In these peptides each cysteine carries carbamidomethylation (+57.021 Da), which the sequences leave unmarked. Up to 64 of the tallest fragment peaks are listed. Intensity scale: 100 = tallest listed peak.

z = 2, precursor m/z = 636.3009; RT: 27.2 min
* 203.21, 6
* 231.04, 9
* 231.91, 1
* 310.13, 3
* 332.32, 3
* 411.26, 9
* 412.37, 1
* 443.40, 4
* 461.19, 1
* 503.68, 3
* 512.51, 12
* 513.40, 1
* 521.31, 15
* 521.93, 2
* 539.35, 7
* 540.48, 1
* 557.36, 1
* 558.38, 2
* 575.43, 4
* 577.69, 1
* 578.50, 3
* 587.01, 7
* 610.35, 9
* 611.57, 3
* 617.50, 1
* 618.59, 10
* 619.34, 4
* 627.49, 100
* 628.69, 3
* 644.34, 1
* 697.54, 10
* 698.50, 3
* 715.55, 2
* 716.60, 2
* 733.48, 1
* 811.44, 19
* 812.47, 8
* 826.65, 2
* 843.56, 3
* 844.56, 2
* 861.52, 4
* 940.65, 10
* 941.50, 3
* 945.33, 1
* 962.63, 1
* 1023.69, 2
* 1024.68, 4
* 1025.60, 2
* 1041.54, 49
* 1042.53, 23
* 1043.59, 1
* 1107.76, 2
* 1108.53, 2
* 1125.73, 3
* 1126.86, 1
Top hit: VMTENSAQTYK
Posterior probability: 0.99
Theoretical neutral mass: 1270.5864 Da
Precursor error: +0.7 ppm
Matched intensity: 85%
Bond coverage: 10 of 10
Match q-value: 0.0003
Neutral mass: 1270.587 Da
Peak annotations:
| m/z | ion |
|---|---|
| 310.13 | y2 |
| 411.26 | y3 |
| 539.35 | y4 |
| 610.35 | y5 |
| 697.54 | y6 |
| 811.44 | y7 |
| 940.65 | y8 |
| 1041.54 | y9 |
| 587.01 | y10++ |
| 231.04 | b2 |
| 332.32 | b3 |
| 575.43 | b5 |
| 861.52 | b8 |
| 1125.73 | b10 |
| 1023.69 | y9-H2O |
| 512.51 | y9-H2O++ |
| 443.40 | b4-H2O |
| 843.56 | b8-H2O |
| 203.21 | a2 |
| 521.31 | y4-H2O or y9++ |
| 627.49 | parent-H2O++ |
| 412.37 | y3 13C |
| 540.48 | y4 13C |
| 698.50 | y6 13C |
| 812.47 | y7 13C |
| 844.56 | b8-H2O 13C |
| 941.50 | y8 13C |
| 1042.53 | y9 13C |
| 1126.86 | b10 13C |

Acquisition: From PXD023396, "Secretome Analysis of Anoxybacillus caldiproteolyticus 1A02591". The biological material was derived from Thermaerobacillus caldiproteolyticus. The sample: strain: 1A02591; material: culture supernatant (secretome); medium: casein medium (0.3% casein, 0.2% yeast extract, artificial seawater, pH 7.5); time: 12 h growth at 55°C; extract: TCA/acetone precipitated proteins, trypsin digest; genome: JAEILW000000000. Digestion was done with trypsin. Mass spectrometer LTQ Orbitrap Elite, fragmentation CID. Low-resolution MS/MS; allow 0.5 m/z on fragment masses.